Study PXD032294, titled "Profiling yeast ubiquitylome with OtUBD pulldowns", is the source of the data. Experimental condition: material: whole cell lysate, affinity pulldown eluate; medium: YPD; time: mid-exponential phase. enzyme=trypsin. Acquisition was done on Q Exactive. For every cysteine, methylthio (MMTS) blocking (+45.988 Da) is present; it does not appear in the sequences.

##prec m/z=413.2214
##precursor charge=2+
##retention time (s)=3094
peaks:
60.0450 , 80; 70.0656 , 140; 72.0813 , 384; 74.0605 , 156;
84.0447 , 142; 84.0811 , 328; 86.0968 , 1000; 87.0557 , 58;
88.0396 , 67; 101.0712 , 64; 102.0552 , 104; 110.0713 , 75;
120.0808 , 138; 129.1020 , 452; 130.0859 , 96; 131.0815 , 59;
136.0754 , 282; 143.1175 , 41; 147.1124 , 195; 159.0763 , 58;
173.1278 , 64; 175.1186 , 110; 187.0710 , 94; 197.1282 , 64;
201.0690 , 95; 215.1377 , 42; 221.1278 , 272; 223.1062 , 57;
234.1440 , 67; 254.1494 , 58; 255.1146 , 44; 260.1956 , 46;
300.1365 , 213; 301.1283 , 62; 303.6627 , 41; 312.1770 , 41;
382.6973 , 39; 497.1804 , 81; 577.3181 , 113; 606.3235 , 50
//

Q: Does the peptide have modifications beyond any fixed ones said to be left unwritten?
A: No reportable modification.

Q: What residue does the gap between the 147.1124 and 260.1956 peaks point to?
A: The gap equals 113.0832 and corresponds to leucine or isoleucine (L/I), which has a residue mass of 113.0841.

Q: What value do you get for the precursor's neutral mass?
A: It is 824.428 Da, since (m/z − 1.00728) × 2 gives that value.

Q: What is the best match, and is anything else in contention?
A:
1. TFESTLK, probability 95%

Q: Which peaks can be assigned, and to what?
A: 60.0450 (Imm-S); 74.0605 (a1); 84.0447 (Imm-E-H2O); 84.0811 (Imm-K-NH3); 86.0968 (Imm-L/I); 102.0552 (Imm-E); 120.0808 (Imm-F); 129.1020 (y1-H2O); 130.0859 (y1-NH3); 147.1124 (y1); 221.1278 (a2); 260.1956 (y2); 577.3181 (y5)

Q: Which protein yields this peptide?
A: Exocyst complex component SEC10 (SEC10, Q06245), residues 76 to 82.

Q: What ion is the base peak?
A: Peak m/z 86.0968 -> Imm-L/I: the immonium ion of leucine or isoleucine.

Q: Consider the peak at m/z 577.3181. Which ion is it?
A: m/z 577.3181 is assigned as y5, that is, the last 5 residues (ESTLK), charge 1+.

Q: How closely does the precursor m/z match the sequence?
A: The calculated m/z is 413.2213, so the error is +0.3 ppm.